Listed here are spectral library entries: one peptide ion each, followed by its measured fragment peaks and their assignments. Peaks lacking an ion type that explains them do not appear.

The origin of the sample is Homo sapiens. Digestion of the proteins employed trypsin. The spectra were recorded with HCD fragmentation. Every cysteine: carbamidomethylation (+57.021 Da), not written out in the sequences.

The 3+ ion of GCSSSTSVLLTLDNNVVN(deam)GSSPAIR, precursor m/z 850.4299
- 169.099 ... 3 "PA internal"
- 175.120 ... 15 "y1"
- 187.146 ... 6 "LT-CO internal"
- 190.066 ... 3 "a2"
- 199.182 ... 3 "LL-CO internal"
- 202.084 ... 5 "DN-CO internal"
- 215.141 ... 6 "LT internal"
- 218.061 ... 13 "b2"
- 227.177 ... 3 "LL internal"
- 229.095 ... 5 "NN internal"
- 230.079 ... 4 "DN internal"
- 287.082 ... 4 "b3-H2O"
- 305.095 ... 4 "b3"
- 310.215 ... 4 "LLT-H2O internal"
- 328.165 ... 3 "NNV internal"
- 328.225 ... 3 "LLT internal"
- 330.169 ... 4 "TLD internal"
- 344.123 ... 7 "DNN internal"
- 374.116 ... 4 "b4-H2O"
- 439.270 ... 6 "y4-NH3"
- 443.192 ... 6 "DNNV internal"
- 444.212 ... 3 "TLDN internal"
- 456.296 ... 20 "y4"
- 457.207 ... 5 "LDNN internal"
- 543.330 ... 14 "y5"
- 630.363 ... 7 "y6"
- 687.384 ... 62 "y7"
- 748.300 ... 3 "b8-H2O"
- 766.308 ... 3 "b8"
- 784.408 ... 4 "y8-H2O"
- 802.411 ... 78 "y8"
- 861.385 ... 4 "b9-H2O"
- 879.395 ... 4 "b9"
- 901.481 ... 100 "y9"
- 974.464 ... 3 "b10-H2O"
- 1000.547 ... 12 "y10"
- 1114.592 ... 7 "y11"
- 1228.649 ... 5 "y12"
- 1326.634 ... 3 "y13-NH3"
- 1327.640 ... 3 "y13-NH3 iso1"
- 1343.661 ... 8 "y13"
Estimated confidence: 0.99

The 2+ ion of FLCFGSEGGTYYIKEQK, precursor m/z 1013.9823
- 120.081 ... 45 "imm F"
- 129.102 ... 30 "y1-H2O"
- 133.043 ... 87 "imm C(cam)"
- 136.076 ... 9 "imm Y"
- 147.113 ... 14 "y1"
- 233.165 ... 100 "a2"
- 242.187 ... 10 "IK internal"
- 257.160 ... 14 "y2-H2O"
- 258.144 ... 30 "y2-NH3"
- 261.160 ... 51 "b2"
- 274.122 ... 17 "LC internal"
- 275.172 ... 21 "y2"
- 280.111 ... 72 "CF-CO internal"
- 308.106 ... 28 "CF internal"
- 365.127 ... 34 "CFG internal"
- 371.230 ... 9 "IKE internal"
- 386.203 ... 40 "y3-H2O"
- 393.196 ... 14 "a3"
- 404.213 ... 24 "y3"
- 421.190 ... 71 "b3"
- 452.160 ... 8 "CFGS internal"
- 514.295 ... 14 "y4-H2O"
- 532.308 ... 85 "y4"
- 534.293 ... 7 "YIKE internal"
- 627.383 ... 7 "y5-H2O"
- 645.392 ... 34 "y5"
- 803.888 ... 8 "y14^2"
- 808.455 ... 28 "y6"
- 971.521 ... 16 "y7"
- 1072.564 ... 8 "y8"
- 1129.595 ... 12 "y9"
- 1186.614 ... 31 "y10"
- 1297.636 ... 8 "y11-H2O"
- 1315.650 ... 22 "y11"
- 1402.684 ... 22 "y12"
- 1441.683 ... 10 "y13-H2O"
- 1459.704 ... 69 "y13"
- 1588.753 ... 10 "y14-H2O"
- 1606.771 ... 35 "y14"
- 1766.808 ... 19 "y15"
Estimated confidence: 0.99

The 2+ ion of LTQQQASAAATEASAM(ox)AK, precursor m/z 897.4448
- 197.129 ... 16 "b2-H2O"
- 215.140 ... 8 "b2"
- 218.151 ... 10 "y2"
- 230.115 ... 17 "TQ internal"
- 257.126 ... 47 "QQ internal"
- 325.189 ... 31 "b3-H2O"
- 343.200 ... 12 "b3"
- 358.173 ... 16 "TQQ internal"
- 365.188 ... 20 "y3"
- 385.185 ... 9 "QQQ internal"
- 436.224 ... 20 "y4"
- 459.257 ... 9 "y5-CH4SO"
- 471.260 ... 31 "b4"
- 486.235 ... 10 "TQQQ internal"
- 523.257 ... 27 "y5"
- 530.297 ... 10 "y6-CH4SO"
- 581.309 ... 11 "b5-H2O"
- 582.298 ... 14 "b5-NH3"
- 594.296 ... 32 "y6"
- 599.319 ... 31 "b5"
- 652.350 ... 10 "b6-H2O"
- 653.331 ... 16 "b6-NH3"
- 670.357 ... 20 "b6"
- 717.343 ... 18 "y15-H2O^2"
- 723.338 ... 26 "y7"
- 739.378 ... 12 "b7-H2O"
- 760.389 ... 15 "y8-CH4SO"
- 781.369 ... 26 "y16-H2O^2"
- 810.421 ... 12 "b8-H2O"
- 824.387 ... 49 "y8"
- 828.428 ... 8 "b8"
- 831.424 ... 19 "y9-CH4SO"
- 895.425 ... 69 "y9"
- 902.462 ... 24 "y10-CH4SO"
- 966.462 ... 76 "y10"
- 973.501 ... 18 "y11-CH4SO"
- 1037.499 ... 57 "y11"
- 1060.534 ... 39 "y12-CH4SO"
- 1124.532 ... 100 "y12"
- 1131.575 ... 32 "y13-CH4SO"
- 1177.553 ... 9 "y13-H2O"
- 1195.571 ... 99 "y13"
- 1306.598 ... 16 "y14-NH3"
- 1323.628 ... 45 "y14"
- 1434.663 ... 10 "y15-NH3"
- 1451.688 ... 16 "y15"
Estimated confidence: 0.99

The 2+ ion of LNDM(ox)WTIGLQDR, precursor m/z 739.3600
- 159.092 ... 3 "imm W"
- 175.120 ... 20 "y1"
- 200.140 ... 3 "a2"
- 211.108 ... 4 "b2-NH3"
- 228.134 ... 13 "b2"
- 263.069 ... 12 "DM(ox) internal"
- 290.146 ... 9 "y2"
- 326.133 ... 3 "b3-NH3"
- 343.162 ... 24 "b3"
- 377.112 ... 10 "NDM(ox) internal"
- 401.177 ... 4 "y3-NH3"
- 418.206 ... 22 "y3"
- 449.150 ... 3 "DM(ox)W internal"
- 473.173 ... 3 "b4-NH3"
- 490.198 ... 11 "b4"
- 531.290 ... 5 "y4"
- 588.310 ... 100 "y5"
- 682.815 ... 21 "y11^2"
- 701.396 ... 50 "y6"
- 707.358 ... 15 "p-CH4SO^2"
- 784.429 ... 4 "y7-H2O"
- 785.420 ... 4 "y7-NH3"
- 802.444 ... 76 "y7"
- 988.522 ... 55 "y8"
- 1071.558 ... 9 "y9-CH4SO"
- 1186.585 ... 20 "y10-CH4SO"
- 1250.595 ... 15 "y10"
Estimated confidence: 0.99